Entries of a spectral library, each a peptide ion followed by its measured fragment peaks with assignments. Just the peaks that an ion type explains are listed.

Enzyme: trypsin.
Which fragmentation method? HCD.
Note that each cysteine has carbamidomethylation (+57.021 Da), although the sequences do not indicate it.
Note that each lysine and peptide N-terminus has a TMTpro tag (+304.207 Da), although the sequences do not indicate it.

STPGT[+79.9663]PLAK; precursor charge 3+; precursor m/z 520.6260
> 305.213; 104 [whole tag]
> 336.093; 33 [int PGT[+79.9663]]
> 366.748; 193 [y4++]
> 392.245; 95 [b1]
> 408.267; 103 [y5-H3PO4++]
> 451.317; 652 [y1]
> 465.296; 47 [a2]
> 475.280; 109 [b2-H2O]
> 487.966; 232 [p-H3PO4+++]
> 493.291; 485 [b2]
> 522.354; 1000 [y2]
> 635.437; 344 [y3]
> 647.364; 130 [b4]
> 730.401; 721 [b5-H3PO4]
> 732.489; 109 [y4]
Match probability: 99%

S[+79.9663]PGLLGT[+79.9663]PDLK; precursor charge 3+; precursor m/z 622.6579
> 185.091; 53 [int PD-CO]
> 213.085; 251 [int PD]
> 305.212; 136 [whole tag]
> 326.169; 44 [int PDL]
> 352.124; 61 [int LGT[+79.9663]]
> 379.739; 57 [y4-H2O++]
> 388.744; 343 [y4++]
> 430.262; 186 [y5-H3PO4++]
> 451.317; 1000 [y1]
> 458.772; 483 [y6-H3PO4++]
> 472.210; 62 [b1]
> 528.307; 91 [b3-H3PO4]
> 564.401; 541 [y2]
> 589.998; 162 [p-H3PO4+++]
> 626.283; 269 [b3]
> 641.390; 273 [b4-H3PO4]
> 648.892; 40 [y10-H3PO4++]
> 679.427; 305 [y3]
> 711.372; 117 [a4]
> 739.367; 533 [b4]
> 754.474; 159 [b5-H3PO4]
> 776.479; 444 [y4]
> 811.494; 66 [b6-H3PO4]
> 824.453; 40 [a5]
> 852.450; 132 [b5]
> 859.516; 82 [y5-H3PO4]
> 909.474; 44 [b6]
> 916.538; 140 [y6-H3PO4]
> 992.507; 190 [b7-H3PO4]
Match probability: 99%